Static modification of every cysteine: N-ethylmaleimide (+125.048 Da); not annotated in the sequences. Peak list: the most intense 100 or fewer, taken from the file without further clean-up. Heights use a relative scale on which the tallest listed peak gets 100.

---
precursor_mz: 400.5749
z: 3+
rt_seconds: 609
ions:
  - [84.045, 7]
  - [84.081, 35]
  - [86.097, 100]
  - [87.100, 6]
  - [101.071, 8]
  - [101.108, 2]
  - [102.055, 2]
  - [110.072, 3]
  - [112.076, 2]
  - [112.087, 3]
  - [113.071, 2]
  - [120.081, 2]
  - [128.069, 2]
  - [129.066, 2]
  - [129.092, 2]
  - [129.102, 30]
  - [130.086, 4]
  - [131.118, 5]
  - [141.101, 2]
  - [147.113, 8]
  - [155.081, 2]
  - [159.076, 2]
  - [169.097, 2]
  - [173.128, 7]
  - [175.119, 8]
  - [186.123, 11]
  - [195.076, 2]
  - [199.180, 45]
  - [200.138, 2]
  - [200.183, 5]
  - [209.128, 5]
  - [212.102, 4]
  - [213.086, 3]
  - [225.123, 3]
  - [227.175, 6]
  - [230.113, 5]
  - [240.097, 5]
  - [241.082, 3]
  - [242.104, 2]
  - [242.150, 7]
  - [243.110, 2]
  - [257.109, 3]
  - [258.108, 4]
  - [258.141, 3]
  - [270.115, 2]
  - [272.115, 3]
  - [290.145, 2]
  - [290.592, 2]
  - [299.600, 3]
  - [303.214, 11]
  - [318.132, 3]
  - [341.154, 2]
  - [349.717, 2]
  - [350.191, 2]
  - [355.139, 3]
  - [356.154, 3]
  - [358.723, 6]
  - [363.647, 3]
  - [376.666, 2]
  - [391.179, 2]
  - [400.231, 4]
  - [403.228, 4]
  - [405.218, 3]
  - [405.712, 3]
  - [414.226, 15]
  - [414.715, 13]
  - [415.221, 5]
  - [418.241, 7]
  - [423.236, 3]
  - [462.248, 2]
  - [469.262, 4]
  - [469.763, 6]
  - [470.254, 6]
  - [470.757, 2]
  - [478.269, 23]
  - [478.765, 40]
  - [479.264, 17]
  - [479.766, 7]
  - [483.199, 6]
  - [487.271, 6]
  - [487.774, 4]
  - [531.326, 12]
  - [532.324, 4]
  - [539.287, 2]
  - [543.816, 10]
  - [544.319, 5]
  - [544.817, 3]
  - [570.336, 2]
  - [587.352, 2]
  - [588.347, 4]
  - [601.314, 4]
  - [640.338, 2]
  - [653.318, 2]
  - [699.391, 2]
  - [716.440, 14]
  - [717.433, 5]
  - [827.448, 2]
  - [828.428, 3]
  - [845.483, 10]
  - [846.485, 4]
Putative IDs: {"LIQEGKLDRK": 0.99}
Modified residues: none; Molecular formula: C52H94N16O16; Calculated mass: 1198.7034 Da; Share of listed intensity explained: 70%; Cleavages seen: 8 of 9; Measured neutral mass: 1198.703 Da
Peak identities:
m/z 84.05: imm. E-H2O
m/z 84.08: imm. K-NH3
m/z 86.10: imm. L/I
m/z 87.10: imm. L/I 13C
m/z 101.07: imm. Q
m/z 101.11: imm. K
m/z 102.06: imm. E
m/z 112.09: imm. R-NH3
m/z 129.10: y1-H2O
m/z 130.09: y1-NH3
m/z 147.11: y1
m/z 186.12: internal GK
m/z 199.18: a2
m/z 200.18: a2 13C
m/z 227.18: b2
m/z 230.11: internal QE-CO
m/z 240.10: internal QE-H2O
m/z 242.15: internal IQ
m/z 258.11: internal QE
m/z 303.21: y2
m/z 349.72: y6-H2O(2+)
m/z 358.72: y6(2+)
m/z 400.23: y3-H2O
m/z 418.24: y3
m/z 478.27: y8-H2O(2+)
m/z 478.77: y8-NH3(2+)
m/z 479.26: y8-NH3(2+) 13C
m/z 479.77: y8-NH3(2+) 13C2
m/z 487.27: y8(2+)
m/z 487.77: y8(2+) 13C
m/z 531.33: y4
m/z 532.32: y4 13C
m/z 543.82: y9(2+)
m/z 544.32: y9(2+) 13C
m/z 544.82: y9(2+) 13C2
m/z 716.44: y6
m/z 845.48: y7
m/z 846.49: y7 13C

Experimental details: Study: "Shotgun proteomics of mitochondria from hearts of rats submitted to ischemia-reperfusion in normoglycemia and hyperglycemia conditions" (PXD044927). Sample species: Rattus norvegicus. Recorded for this sample: material: cardiac mitochondria; treatment: ex vivo ischemia-reperfusion; medium: hyperglycemic Krebs-Henseleit buffer. Digestion: trypsin. Instrument of acquisition: Q Exactive HF.